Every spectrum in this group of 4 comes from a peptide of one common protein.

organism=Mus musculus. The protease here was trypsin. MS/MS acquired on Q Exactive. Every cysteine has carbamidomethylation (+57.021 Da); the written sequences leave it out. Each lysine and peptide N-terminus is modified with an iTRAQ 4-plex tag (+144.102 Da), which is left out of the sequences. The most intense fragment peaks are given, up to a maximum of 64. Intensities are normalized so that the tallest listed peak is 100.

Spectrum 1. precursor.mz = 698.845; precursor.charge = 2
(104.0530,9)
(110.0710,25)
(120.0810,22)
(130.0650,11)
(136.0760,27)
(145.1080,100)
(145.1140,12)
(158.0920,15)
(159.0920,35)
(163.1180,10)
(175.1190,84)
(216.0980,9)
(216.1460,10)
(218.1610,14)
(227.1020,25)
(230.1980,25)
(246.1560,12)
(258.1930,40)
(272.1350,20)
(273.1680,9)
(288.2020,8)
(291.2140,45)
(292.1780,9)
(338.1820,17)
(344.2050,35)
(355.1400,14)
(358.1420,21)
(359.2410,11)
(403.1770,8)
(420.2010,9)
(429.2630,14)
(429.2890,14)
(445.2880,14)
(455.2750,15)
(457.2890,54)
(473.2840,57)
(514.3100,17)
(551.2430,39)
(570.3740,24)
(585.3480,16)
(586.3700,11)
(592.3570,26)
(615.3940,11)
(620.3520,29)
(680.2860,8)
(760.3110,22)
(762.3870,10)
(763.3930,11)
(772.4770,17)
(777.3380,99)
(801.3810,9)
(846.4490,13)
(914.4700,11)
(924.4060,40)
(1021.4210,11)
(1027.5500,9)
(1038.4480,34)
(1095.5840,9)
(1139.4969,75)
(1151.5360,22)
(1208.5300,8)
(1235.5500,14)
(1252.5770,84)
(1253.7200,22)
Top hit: LTNFPEMMNR
How sure: 0.99
Peak labels:
(104.0530,9) <imm. M>
(110.0710,25) <none>
(120.0810,22) <imm. F>
(130.0650,11) <none>
(136.0760,27) <none>
(145.1080,100) <tag ion>
(145.1140,12) <none>
(158.0920,15) <y1-NH3>
(159.0920,35) <none>
(163.1180,10) <none>
(175.1190,84) <y1>
(216.0980,9) <int(TN)>
(216.1460,10) <none>
(218.1610,14) <none>
(227.1020,25) <int(PE)>
(230.1980,25) <a1>
(246.1560,12) <none>
(258.1930,40) <b1>
(272.1350,20) <y2-NH3>
(273.1680,9) <none>
(288.2020,8) <none>
(291.2140,45) <none>
(292.1780,9) <none>
(338.1820,17) <none>
(344.2050,35) <none>
(355.1400,14) <none>
(358.1420,21) <int(PEM)>
(359.2410,11) <b2>
(403.1770,8) <y3-NH3>
(420.2010,9) <y3>
(429.2630,14) <none>
(429.2890,14) <none>
(445.2880,14) <a3>
(455.2750,15) <b3-H2O>
(457.2890,54) <none>
(473.2840,57) <b3>
(514.3100,17) <none>
(551.2430,39) <y4>
(570.3740,24) <none>
(585.3480,16) <none>
(586.3700,11) <none>
(592.3570,26) <a4>
(615.3940,11) <none>
(620.3520,29) <b4>
(680.2860,8) <y5>
(760.3110,22) <y6-NH3>
(762.3870,10) <none>
(763.3930,11) <none>
(772.4770,17) <none>
(777.3380,99) <y6>
(801.3810,9) <none>
(846.4490,13) <b6>
(914.4700,11) <none>
(924.4060,40) <y7>
(1021.4210,11) <y8-NH3>
(1027.5500,9) <none>
(1038.4480,34) <y8>
(1095.5840,9) <none>
(1139.4969,75) <y9>
(1151.5360,22) <none>
(1208.5300,8) <none>
(1235.5500,14) <none>
(1252.5770,84) <none>
(1253.7200,22) <none>

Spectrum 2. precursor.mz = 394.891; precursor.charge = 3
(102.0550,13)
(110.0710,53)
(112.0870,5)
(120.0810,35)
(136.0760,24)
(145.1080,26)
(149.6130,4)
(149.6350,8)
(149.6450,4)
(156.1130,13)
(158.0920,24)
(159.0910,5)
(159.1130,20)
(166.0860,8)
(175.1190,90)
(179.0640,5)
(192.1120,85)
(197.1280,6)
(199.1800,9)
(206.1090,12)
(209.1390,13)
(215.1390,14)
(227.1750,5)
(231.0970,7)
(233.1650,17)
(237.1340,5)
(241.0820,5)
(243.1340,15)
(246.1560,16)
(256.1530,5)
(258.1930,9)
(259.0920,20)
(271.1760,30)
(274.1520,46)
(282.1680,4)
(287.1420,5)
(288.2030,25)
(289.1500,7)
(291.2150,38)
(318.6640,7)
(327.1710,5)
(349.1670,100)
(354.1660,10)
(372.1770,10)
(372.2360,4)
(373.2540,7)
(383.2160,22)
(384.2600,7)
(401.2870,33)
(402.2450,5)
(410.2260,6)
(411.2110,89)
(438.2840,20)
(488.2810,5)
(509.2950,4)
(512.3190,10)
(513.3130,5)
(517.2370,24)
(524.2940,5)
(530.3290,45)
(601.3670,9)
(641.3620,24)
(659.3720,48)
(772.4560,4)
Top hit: EHIEELLR
How sure: 0.99
Peak labels:
(102.0550,13) <imm. E>
(110.0710,53) <imm. H>
(112.0870,5) <imm. R-NH3>
(120.0810,35) <none>
(136.0760,24) <none>
(145.1080,26) <tag ion>
(149.6130,4) <none>
(149.6350,8) <none>
(149.6450,4) <none>
(156.1130,13) <none>
(158.0920,24) <y1-NH3>
(159.0910,5) <none>
(159.1130,20) <none>
(166.0860,8) <none>
(175.1190,90) <y1>
(179.0640,5) <none>
(192.1120,85) <none>
(197.1280,6) <none>
(199.1800,9) <int(LL-CO)>
(206.1090,12) <b2++>
(209.1390,13) <none>
(215.1390,14) <int(IE-CO)>
(227.1750,5) <int(LL)>
(231.0970,7) <int(EE-CO)>
(233.1650,17) <none>
(237.1340,5) <none>
(241.0820,5) <int(EE-H2O)>
(243.1340,15) <int(IE)>
(246.1560,16) <a1>
(256.1530,5) <none>
(258.1930,9) <none>
(259.0920,20) <int(EE)>
(271.1760,30) <y2-NH3>
(274.1520,46) <b1>
(282.1680,4) <none>
(287.1420,5) <none>
(288.2030,25) <y2>
(289.1500,7) <none>
(291.2150,38) <none>
(318.6640,7) <none>
(327.1710,5) <b4++>
(349.1670,100) <none>
(354.1660,10) <int(IEE-H2O)>
(372.1770,10) <int(IEE)>
(372.2360,4) <none>
(373.2540,7) <none>
(383.2160,22) <a2>
(384.2600,7) <y3-NH3>
(401.2870,33) <y3>
(402.2450,5) <none>
(410.2260,6) <none>
(411.2110,89) <b2>
(438.2840,20) <none>
(488.2810,5) <none>
(509.2950,4) <none>
(512.3190,10) <y4-H2O>
(513.3130,5) <none>
(517.2370,24) <none>
(524.2940,5) <b3>
(530.3290,45) <y4>
(601.3670,9) <none>
(641.3620,24) <y5-H2O>
(659.3720,48) <y5>
(772.4560,4) <y6>

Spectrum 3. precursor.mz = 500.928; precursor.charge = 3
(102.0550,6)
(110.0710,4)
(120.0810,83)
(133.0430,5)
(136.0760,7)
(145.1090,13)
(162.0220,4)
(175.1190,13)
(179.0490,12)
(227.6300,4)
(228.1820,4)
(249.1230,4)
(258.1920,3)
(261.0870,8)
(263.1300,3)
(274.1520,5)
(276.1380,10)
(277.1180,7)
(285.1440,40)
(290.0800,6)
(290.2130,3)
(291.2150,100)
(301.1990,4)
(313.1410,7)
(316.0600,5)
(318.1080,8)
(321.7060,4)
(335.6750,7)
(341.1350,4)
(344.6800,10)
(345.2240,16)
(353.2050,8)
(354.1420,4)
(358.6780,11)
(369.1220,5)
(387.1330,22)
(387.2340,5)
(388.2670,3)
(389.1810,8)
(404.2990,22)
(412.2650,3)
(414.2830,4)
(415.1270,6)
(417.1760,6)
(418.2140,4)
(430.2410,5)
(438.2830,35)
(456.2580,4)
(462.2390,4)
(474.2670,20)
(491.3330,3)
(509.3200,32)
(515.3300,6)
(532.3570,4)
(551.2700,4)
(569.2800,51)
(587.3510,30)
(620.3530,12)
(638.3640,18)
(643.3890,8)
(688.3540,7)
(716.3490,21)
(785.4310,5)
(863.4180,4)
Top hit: AHTDFFEAFK
How sure: 0.99
Peak labels:
(102.0550,6) <imm. E>
(110.0710,4) <imm. H>
(120.0810,83) <imm. F>
(133.0430,5) <none>
(136.0760,7) <none>
(145.1090,13) <tag ion>
(162.0220,4) <none>
(175.1190,13) <none>
(179.0490,12) <none>
(227.6300,4) <b3++>
(228.1820,4) <none>
(249.1230,4) <int(FE-CO)>
(258.1920,3) <none>
(261.0870,8) <none>
(263.1300,3) <none>
(274.1520,5) <none>
(276.1380,10) <b4-H2O++>
(277.1180,7) <int(FE)>
(285.1440,40) <b4++>
(290.0800,6) <none>
(290.2130,3) <none>
(291.2150,100) <y1>
(301.1990,4) <none>
(313.1410,7) <none>
(316.0600,5) <none>
(318.1080,8) <none>
(321.7060,4) <none>
(335.6750,7) <none>
(341.1350,4) <none>
(344.6800,10) <none>
(345.2240,16) <none>
(353.2050,8) <b2>
(354.1420,4) <int(HTD)>
(358.6780,11) <b5++>
(369.1220,5) <none>
(387.1330,22) <none>
(387.2340,5) <none>
(388.2670,3) <none>
(389.1810,8) <none>
(404.2990,22) <none>
(412.2650,3) <none>
(414.2830,4) <none>
(415.1270,6) <none>
(417.1760,6) <none>
(418.2140,4) <none>
(430.2410,5) <none>
(438.2830,35) <y2>
(456.2580,4) <none>
(462.2390,4) <none>
(474.2670,20) <none>
(491.3330,3) <none>
(509.3200,32) <y3>
(515.3300,6) <none>
(532.3570,4) <none>
(551.2700,4) <b4-H2O>
(569.2800,51) <b4>
(587.3510,30) <none>
(620.3530,12) <y4-H2O>
(638.3640,18) <y4>
(643.3890,8) <none>
(688.3540,7) <a5>
(716.3490,21) <b5>
(785.4310,5) <y5>
(863.4180,4) <b6>

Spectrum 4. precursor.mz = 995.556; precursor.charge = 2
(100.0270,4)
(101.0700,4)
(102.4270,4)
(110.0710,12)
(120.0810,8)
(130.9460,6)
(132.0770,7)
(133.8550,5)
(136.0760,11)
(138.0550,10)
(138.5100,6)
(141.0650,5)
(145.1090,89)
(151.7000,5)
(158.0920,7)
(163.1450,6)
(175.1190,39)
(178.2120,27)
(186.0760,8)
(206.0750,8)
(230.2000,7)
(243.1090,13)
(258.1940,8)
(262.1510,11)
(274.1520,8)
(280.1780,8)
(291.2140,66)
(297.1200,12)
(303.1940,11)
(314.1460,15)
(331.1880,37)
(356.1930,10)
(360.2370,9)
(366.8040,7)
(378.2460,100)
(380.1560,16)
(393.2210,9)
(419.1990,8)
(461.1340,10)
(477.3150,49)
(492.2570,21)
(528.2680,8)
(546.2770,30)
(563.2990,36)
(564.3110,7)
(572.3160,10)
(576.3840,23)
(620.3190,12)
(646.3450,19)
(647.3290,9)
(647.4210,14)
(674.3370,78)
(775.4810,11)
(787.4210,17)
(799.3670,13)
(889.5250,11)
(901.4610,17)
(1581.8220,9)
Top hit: WTNQLNSLNQAVVSK
How sure: 0.99
Peak labels:
(100.0270,4) <none>
(101.0700,4) <imm. Q>
(102.4270,4) <none>
(110.0710,12) <none>
(120.0810,8) <none>
(130.9460,6) <none>
(132.0770,7) <none>
(133.8550,5) <none>
(136.0760,11) <none>
(138.0550,10) <none>
(138.5100,6) <none>
(141.0650,5) <none>
(145.1090,89) <tag ion>
(151.7000,5) <none>
(158.0920,7) <none>
(163.1450,6) <none>
(175.1190,39) <none>
(178.2120,27) <none>
(186.0760,8) <none>
(206.0750,8) <none>
(230.2000,7) <none>
(243.1090,13) <int(NQ)>
(258.1940,8) <none>
(262.1510,11) <none>
(274.1520,8) <none>
(280.1780,8) <none>
(291.2140,66) <y1>
(297.1200,12) <none>
(303.1940,11) <a1>
(314.1460,15) <int(NQA)>
(331.1880,37) <b1>
(356.1930,10) <int(NQL)>
(360.2370,9) <y2-H2O>
(366.8040,7) <none>
(378.2460,100) <y2>
(380.1560,16) <none>
(393.2210,9) <none>
(419.1990,8) <none>
(461.1340,10) <none>
(477.3150,49) <y3>
(492.2570,21) <none>
(528.2680,8) <b3-H2O>
(546.2770,30) <b3>
(563.2990,36) <none>
(564.3110,7) <none>
(572.3160,10) <none>
(576.3840,23) <y4>
(620.3190,12) <none>
(646.3450,19) <a4>
(647.3290,9) <none>
(647.4210,14) <y5>
(674.3370,78) <b4>
(775.4810,11) <y6>
(787.4210,17) <b5>
(799.3670,13) <none>
(889.5250,11) <y7>
(901.4610,17) <b6>
(1581.8220,9) <none>

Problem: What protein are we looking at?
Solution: COP9 signalosome complex subunit 2 (Cops2, P61202).

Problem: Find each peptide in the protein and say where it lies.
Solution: LTNFPEMMNR (82-91), AHTDFFEAFK (254-263), EHIEELLR (345-352), WTNQLNSLNQAVVSK (427-441).

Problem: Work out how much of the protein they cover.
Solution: They account for 43 of the protein's 443 residues (10%).